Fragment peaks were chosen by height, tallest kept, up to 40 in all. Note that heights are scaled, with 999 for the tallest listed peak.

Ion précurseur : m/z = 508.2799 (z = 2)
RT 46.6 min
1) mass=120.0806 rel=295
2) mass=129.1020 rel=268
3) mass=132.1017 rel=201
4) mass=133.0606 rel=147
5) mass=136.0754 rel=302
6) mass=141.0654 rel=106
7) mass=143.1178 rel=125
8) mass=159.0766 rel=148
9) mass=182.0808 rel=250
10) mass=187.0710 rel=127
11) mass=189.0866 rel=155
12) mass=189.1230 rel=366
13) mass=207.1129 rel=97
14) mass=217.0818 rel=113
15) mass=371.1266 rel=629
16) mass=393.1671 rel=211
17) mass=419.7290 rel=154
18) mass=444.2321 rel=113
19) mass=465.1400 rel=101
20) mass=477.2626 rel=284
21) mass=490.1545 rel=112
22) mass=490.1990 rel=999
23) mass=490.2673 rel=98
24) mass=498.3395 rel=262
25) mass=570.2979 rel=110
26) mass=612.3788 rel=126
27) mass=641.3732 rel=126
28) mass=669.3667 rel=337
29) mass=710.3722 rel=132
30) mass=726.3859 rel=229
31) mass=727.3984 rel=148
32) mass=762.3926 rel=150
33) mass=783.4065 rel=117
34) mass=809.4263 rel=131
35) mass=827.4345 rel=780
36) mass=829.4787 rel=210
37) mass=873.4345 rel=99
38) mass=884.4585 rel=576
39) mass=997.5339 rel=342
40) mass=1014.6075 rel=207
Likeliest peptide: GEIRNVGTGL [99%]
Theoretical neutral mass: 1014.5458 Da; Cleavages seen: 6 of 9; Source protein: Polypeptide N-acetylgalactosaminyltransferase 10 (GALNT10, Q86SR1); Protein positions: 461-470; Taxon: Homo sapiens; Order taken from the database: G1-E2, I3-N5
Ions assigned:
132.1017: y1
189.1230: y2
187.0710: b2
570.2979: b5
669.3667: b6
726.3859: b7
827.4345: b8
884.4585: b9
809.4263: b8-H2O
159.0766: a2
641.3732: a6

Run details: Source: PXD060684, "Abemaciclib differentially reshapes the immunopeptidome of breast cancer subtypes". Sample organism: Homo sapiens. Experimental condition: strain: CAMA-1; material: cell line; health: breast adenocarcinoma (HR+); treatment: abemaciclib. A protease was not used on the sample before the peptides were measured. These spectra were measured on LTQ FT.